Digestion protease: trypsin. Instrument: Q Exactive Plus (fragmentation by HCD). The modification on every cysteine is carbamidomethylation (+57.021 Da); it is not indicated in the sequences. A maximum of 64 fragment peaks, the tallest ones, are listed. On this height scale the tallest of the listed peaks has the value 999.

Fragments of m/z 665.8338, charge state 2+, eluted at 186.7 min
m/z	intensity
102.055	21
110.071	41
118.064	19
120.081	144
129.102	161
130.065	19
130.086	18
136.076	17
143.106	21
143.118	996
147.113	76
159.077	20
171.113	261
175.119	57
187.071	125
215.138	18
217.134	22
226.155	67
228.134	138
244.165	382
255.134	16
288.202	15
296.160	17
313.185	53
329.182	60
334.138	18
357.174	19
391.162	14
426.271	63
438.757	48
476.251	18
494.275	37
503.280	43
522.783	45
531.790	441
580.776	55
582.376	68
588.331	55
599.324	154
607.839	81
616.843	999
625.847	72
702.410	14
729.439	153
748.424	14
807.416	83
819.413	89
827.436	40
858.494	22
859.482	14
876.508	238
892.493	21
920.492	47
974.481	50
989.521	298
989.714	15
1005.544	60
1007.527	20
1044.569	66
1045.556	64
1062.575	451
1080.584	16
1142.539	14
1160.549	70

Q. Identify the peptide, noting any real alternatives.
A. {"GIGEFFRLS[Phospho]PK": "almost certain"}

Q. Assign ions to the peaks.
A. 147.113 [y1]; 244.165 [y2]; 974.481 [y7]; 1160.549 [y9]; 580.776 [y9^2]; 171.113 [b2]; 228.134 [b3]; 357.174 [b4]; 807.416 [b7]; 920.492 [b8]; 129.102 [y1-H2O]; 130.086 [y1-NH3]; 226.155 [y2-H2O]; 313.185 [y3-H3PO4]; 426.271 [y4-H3PO4]; 582.376 [y5-H3PO4]; 729.439 [y6-H3PO4]; 876.508 [y7-H3PO4]; 438.757 [y7-H3PO4^2]; 1005.544 [y8-H3PO4]; 503.280 [y8-H3PO4^2]; 1062.575 [y9-H3PO4]; 1142.539 [y9-H2O]; 531.790 [y9-H3PO4^2]; 588.331 [y10-H3PO4^2]; 989.521 [b9-H3PO4]; 143.118 [a2]; 329.182 [a4]; 616.843 [precursor-H3PO4^2]; 159.077 [int GE-CO]; 187.071 [int GE]; 334.138 [int GEF]; 102.055 [imm. E]; 120.081 [imm. F]

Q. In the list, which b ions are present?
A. b2, b3, b4, b7 and b8.

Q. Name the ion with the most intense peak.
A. What appears at m/z 616.843 is precursor-H3PO4^2, namely the whole peptide after loss of phosphoric acid.

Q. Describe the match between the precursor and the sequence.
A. The error is +3.6 ppm, given a calculated m/z of 665.8314.